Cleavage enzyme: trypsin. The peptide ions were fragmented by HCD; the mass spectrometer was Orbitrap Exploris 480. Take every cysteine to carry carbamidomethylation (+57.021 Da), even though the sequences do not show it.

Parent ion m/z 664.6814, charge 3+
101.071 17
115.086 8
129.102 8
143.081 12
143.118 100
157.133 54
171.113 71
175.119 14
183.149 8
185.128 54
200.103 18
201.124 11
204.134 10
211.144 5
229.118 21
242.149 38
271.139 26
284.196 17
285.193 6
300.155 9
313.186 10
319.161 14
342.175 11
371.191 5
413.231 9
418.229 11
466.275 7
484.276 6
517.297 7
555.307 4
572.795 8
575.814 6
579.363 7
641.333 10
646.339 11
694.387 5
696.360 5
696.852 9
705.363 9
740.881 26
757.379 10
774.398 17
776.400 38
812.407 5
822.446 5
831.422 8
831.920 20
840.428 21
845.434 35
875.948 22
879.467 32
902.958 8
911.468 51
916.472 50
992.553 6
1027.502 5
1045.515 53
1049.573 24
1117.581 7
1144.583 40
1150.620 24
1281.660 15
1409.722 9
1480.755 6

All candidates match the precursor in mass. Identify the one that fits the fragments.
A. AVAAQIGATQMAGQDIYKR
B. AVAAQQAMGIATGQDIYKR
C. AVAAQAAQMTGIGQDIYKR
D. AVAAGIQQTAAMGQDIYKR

Option C. Matches (b and y ions) = 13 for A, 13 for B, 23 for C and 12 for D.

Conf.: 0.99
Fragment annotation:
101.071 imm. Q
115.086 internal AA-CO
143.081 internal AA
143.118 a2
171.113 b2
175.119 y1
200.103 internal AQ
201.124 internal DI-CO
229.118 internal DI
242.149 b3
271.139 internal AAQ
285.193 a4
313.186 b4
342.175 internal AAQA
466.275 y3
575.814 y10^2
579.363 y4
641.333 y11^2
694.387 y5
696.360 y12-H2O^2
696.852 y12-NH3^2
705.363 y12^2
740.881 y13^2
776.400 y14^2
822.446 y6
831.422 y15-H2O^2
831.920 y15-NH3^2
840.428 y15^2
875.948 y16^2
879.467 y7
902.958 y17-NH3^2
911.468 y17^2
992.553 y8
1049.573 y9
1150.620 y10
1281.660 y11
1409.722 y12
1480.755 y13
Another precursor seems to contribute: AIVEAAQEVVDGK, 2+, precursor 664.86. Ions: b2 185.128, y2 204.134, b3 284.196, y3 319.161, y4 418.229, b5 484.276, y5 517.297, y6 646.339, y7 774.398, y8 845.434, y9 916.472, y10 1045.515, y11 1144.583